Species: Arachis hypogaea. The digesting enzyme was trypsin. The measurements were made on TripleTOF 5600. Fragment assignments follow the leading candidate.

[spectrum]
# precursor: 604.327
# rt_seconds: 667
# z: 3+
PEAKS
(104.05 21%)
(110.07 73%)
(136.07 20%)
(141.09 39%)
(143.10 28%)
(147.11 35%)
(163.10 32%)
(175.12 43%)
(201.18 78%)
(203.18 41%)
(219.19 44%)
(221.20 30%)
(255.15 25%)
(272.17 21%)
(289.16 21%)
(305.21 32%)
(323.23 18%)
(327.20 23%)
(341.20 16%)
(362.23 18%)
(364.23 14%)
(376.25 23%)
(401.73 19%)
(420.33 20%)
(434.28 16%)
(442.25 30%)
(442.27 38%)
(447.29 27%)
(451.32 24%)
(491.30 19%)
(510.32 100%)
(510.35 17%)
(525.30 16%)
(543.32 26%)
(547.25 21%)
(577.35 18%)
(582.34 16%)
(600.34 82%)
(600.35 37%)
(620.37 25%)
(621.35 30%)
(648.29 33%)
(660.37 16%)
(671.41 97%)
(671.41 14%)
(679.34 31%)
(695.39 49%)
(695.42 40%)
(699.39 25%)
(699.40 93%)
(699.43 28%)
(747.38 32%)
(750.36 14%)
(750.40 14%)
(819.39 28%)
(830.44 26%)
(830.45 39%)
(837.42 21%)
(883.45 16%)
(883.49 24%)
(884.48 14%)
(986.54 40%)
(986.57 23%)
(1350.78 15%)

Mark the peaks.
m/z 104.05: imm. M
m/z 110.07: imm. H
m/z 305.21: intact tag
m/z 341.20: b4-H2O^2
m/z 442.27: b1
m/z 451.32: y1
m/z 543.32: b2
m/z 582.34: b3-H2O
m/z 600.34: b3
m/z 671.41: a4
m/z 699.40: b4
m/z 830.45: b5
m/z 986.54: b7

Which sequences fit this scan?
[+304.2054]-HTGVMVGMDQK[+304.2054], very strong, 99%

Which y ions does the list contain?
y1.

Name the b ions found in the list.
b1, b2, b3, b4, b5 and b7.

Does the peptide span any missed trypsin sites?
None were missed.

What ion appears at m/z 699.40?
m/z 699.40 is assigned as b4, that is, the first 4 residues (HTGV), charge 1+.